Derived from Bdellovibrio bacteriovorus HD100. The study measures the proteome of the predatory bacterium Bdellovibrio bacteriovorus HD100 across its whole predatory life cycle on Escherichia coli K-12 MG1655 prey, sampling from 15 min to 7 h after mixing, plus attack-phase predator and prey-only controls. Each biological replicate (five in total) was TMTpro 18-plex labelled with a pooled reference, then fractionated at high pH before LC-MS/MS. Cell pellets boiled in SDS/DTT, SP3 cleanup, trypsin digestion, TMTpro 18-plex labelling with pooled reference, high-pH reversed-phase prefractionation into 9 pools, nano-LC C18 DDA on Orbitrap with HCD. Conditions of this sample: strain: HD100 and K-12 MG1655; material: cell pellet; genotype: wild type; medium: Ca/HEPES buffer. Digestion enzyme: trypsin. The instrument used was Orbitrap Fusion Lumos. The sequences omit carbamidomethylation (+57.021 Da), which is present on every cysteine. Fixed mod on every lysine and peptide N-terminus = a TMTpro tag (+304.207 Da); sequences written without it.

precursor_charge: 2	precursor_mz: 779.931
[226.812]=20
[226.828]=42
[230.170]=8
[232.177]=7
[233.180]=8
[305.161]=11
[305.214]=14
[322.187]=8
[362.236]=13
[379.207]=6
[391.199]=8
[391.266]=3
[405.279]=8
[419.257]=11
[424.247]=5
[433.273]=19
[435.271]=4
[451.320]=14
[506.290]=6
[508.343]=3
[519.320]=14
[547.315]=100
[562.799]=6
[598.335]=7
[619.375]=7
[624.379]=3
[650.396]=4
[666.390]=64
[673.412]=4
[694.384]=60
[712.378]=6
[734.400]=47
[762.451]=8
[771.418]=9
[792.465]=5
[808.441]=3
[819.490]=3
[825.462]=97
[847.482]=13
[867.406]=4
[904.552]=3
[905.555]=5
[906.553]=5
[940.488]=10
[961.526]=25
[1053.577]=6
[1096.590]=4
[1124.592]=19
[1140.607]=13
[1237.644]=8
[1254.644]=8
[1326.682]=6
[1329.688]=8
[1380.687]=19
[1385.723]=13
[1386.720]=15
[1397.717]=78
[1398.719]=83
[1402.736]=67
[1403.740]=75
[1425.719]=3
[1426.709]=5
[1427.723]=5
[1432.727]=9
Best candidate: NSLDLNYIFR
How sure: high, 99%
PTMs: only the fixed ones
Elemental formula: C65[13C]7H112N16[15N]2O20
Matched intensity: 28%
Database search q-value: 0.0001
Neutral mass: 1557.847 Da
Residues the ladder does not order: F9-R10
Fragment assignments:
ion	m/z
y2-NH3	305.161
intact tag	305.214
y2	322.187
LNY internal	391.199
a1	391.266
b1	419.257
y3	435.271
b2	506.290
y4	598.335
b3	619.375
y5	712.378
b4	734.400
p-NH3^2	771.418
y6-NH3	808.441
a5	819.490
y6	825.462
b5	847.482
y7	940.488
b6	961.526
y8	1053.577
a7	1096.590
b7	1124.592
y9	1140.607